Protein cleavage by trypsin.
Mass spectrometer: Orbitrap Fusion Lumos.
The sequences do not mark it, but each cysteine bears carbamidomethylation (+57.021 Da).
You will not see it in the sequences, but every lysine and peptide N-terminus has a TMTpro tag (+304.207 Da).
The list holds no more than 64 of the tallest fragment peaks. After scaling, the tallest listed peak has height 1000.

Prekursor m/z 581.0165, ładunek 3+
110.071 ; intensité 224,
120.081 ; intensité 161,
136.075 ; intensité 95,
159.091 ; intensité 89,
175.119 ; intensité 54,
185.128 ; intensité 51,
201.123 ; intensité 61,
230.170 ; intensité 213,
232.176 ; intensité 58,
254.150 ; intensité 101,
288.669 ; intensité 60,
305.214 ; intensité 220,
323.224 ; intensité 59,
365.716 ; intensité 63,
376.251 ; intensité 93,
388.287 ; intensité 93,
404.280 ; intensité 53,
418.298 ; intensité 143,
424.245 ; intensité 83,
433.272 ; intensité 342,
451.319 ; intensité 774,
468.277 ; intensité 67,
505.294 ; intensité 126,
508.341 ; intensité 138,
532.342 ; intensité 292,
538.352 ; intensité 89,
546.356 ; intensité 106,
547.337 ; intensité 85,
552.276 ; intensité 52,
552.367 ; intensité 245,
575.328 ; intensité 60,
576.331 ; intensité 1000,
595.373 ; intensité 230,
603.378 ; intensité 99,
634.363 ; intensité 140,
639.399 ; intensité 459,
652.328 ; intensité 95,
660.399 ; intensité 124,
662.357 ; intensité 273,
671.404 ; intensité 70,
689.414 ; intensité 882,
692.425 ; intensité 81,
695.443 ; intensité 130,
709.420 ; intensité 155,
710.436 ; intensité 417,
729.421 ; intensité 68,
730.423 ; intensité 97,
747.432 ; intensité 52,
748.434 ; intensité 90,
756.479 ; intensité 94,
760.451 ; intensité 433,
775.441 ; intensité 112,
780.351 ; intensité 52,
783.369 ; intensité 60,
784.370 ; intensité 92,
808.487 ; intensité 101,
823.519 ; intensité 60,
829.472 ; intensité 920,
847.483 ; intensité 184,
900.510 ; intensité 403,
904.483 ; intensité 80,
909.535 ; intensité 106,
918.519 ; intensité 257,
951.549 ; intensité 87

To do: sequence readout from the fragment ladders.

The precursor has m/z 581.0165 and charge 3+, which gives a neutral mass of 1740.028 Da.

Series: y; read from: C-terminus; start: water plus a proton (19.018):
y1 451.319: +432.301 = K(+304.21)
y2 552.367: +101.048 = T
y3 639.399: +87.032 = S
y4 710.436: +71.037 = A
y5 823.519: +113.083 = L/I
Final y -> MH+: 917.52 = a gap, not read here

The b series is read from the N-terminus and starts from a proton (1.007):
b1 376.251: +375.244 = A with the terminal +304.21
b2 505.294: +129.043 = E
b3 576.331: +71.037 = A
b4 689.414: +113.083 = L/I
b5 760.451: +71.037 = A
b6 847.483: +87.032 = S
b7 918.519: +71.036 = A

The peptide in the match is AEALASAIASTK, at 1740.028 Da by calculation. The masses do not tell L from I, so that choice is not read from the ladders.

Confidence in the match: confident
Identified fragments: 451.319 [y(1)], 552.367 [y(2)], 639.399 [y(3)], 710.436 [y(4)], 823.519 [y(5)], 376.251 [b(1)], 505.294 [b(2)], 576.331 [b(3)], 689.414 [b(4)], 760.451 [b(5)], 847.483 [b(6)], 918.519 [b(7)], 692.425 [y(4)-H2O], 671.404 [b(4)-H2O], 829.472 [b(6)-H2O], 900.510 [b(7)-H2O], 185.128 [int AL], 305.214 [cleaved tag]